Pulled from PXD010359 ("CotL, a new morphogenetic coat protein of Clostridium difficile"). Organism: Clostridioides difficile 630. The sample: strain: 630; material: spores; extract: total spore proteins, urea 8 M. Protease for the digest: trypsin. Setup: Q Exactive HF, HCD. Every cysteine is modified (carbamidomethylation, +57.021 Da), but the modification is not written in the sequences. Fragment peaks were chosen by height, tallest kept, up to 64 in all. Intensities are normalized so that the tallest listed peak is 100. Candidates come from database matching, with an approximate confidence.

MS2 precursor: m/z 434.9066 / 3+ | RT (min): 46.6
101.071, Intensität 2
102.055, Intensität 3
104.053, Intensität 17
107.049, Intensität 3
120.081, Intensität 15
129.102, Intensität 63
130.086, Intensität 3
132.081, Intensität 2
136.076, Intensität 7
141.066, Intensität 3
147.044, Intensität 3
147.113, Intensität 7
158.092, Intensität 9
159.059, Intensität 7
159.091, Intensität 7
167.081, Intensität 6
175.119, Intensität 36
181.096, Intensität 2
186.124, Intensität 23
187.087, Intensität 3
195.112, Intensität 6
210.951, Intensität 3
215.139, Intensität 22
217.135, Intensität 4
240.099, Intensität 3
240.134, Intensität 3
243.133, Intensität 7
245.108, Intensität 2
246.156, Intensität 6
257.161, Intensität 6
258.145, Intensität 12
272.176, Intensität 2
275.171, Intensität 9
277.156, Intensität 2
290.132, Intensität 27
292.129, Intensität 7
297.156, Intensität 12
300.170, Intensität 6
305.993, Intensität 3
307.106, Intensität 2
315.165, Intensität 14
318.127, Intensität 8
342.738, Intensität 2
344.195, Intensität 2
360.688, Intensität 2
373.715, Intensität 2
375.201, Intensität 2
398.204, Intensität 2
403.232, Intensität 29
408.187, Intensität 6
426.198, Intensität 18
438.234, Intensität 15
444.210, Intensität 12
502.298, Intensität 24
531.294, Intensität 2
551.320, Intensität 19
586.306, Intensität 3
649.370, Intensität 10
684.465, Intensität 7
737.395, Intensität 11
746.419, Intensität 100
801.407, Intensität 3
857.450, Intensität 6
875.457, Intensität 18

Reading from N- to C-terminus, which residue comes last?
Arginine, symbol R.

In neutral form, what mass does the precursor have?
M = (m/z − 1.00728) × 3 = 1301.698 Da.

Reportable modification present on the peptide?
No reportable modification.

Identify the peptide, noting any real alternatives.
IEGKEPFVLDR, probability 99%

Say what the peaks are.
imm. E = 102.055, imm. F = 120.081, y1-NH3 = 158.092, y1 = 175.119, GK internal = 186.124, a2 = 215.139, KE-H2O internal = 240.134, b2 = 243.133, KE internal = 258.145, EGK-H2O internal = 297.156, EGK internal = 315.165, PFV internal = 344.195, y6^2 = 373.715, y3 = 403.232, y7^2 = 438.234, EGKE internal = 444.210, y4 = 502.298, y10-H2O^2 = 586.306, y5 = 649.370, y6 = 746.419, b7 = 801.407, y7-H2O = 857.450, y7 = 875.457

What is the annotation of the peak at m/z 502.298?
The ion observed at m/z 502.298 is y4. It represents the last 4 residues (VLDR), charge 1+.

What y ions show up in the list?
y1, y3, y4, y5, y6 and y7.